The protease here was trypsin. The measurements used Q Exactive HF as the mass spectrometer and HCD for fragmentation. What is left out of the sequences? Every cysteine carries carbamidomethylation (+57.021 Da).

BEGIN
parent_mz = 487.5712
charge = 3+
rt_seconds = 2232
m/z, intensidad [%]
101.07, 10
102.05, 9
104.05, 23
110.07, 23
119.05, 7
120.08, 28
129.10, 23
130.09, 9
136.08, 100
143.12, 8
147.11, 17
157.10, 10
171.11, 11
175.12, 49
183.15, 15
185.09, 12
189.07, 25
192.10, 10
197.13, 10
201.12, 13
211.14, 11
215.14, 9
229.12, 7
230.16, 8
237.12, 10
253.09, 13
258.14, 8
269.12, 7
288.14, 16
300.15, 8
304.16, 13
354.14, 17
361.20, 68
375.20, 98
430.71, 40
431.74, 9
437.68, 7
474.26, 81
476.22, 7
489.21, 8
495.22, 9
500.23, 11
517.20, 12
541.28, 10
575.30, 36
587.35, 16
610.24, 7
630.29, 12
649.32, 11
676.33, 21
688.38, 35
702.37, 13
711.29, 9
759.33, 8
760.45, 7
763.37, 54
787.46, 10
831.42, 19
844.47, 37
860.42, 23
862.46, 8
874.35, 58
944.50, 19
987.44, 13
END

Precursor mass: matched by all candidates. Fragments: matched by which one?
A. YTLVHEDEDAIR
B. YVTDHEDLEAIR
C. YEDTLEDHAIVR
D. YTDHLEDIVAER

Final answer: D, YTDHLEDIVAER. Matched b and y ion counts: 4 for A, 2 for B, 2 for C and 16 for D.

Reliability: 0.99
Marked peaks:
102.05  Imm-E
110.07  Imm-H
136.08  Imm-Y
143.12  int. VA-CO
171.11  int. VA
175.12  y1
201.12  int. DI-CO
229.12  int. DI
237.12  a2
253.09  int. DH
300.15  int. VAE
304.16  y2
354.14  int. TDH
375.20  y3
437.68  b7²⁺
474.26  y4
489.21  a4
495.22  int. DHLE
517.20  b4
541.28  y9²⁺
587.35  y5
630.29  b5
649.32  y11²⁺
702.37  y6
759.33  b6
831.42  y7
874.35  b7
944.50  y8
987.44  b8